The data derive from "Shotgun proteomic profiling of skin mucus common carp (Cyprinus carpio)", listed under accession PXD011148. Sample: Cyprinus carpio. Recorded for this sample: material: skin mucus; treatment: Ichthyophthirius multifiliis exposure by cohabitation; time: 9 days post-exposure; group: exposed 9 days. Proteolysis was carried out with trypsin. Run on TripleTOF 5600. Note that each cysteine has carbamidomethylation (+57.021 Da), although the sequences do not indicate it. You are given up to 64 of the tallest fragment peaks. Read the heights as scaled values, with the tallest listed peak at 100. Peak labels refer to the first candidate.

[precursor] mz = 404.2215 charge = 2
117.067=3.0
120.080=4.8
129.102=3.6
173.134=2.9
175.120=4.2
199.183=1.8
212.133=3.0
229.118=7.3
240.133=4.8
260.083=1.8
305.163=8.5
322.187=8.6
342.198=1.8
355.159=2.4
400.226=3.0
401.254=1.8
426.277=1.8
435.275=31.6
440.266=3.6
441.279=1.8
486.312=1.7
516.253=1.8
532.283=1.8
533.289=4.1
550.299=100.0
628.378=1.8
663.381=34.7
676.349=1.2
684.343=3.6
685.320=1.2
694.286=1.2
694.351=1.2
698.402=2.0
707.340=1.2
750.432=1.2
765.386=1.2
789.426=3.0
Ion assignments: 175.12 -> y1 +R | 322.19 -> y2 +F | 435.28 -> y3 +L | 550.30 -> y4 +D | 663.38 -> y5 +I | 305.16 -> y2-17 | 532.28 -> y4-18 | 240.13 -> b3-18 | 355.16 -> b4-18 | 117.07 -> a2 | 229.12 -> internal-ID | 120.08 -> F immonium
Putative peptide: GSIDLFR
Certainty: 99%
Also possible: n/a
Calculated monoisotopic mass: 806.4287 Da | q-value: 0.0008 | Neutral mass: 806.428 Da | Order not fixed by the main ion series: G1-S2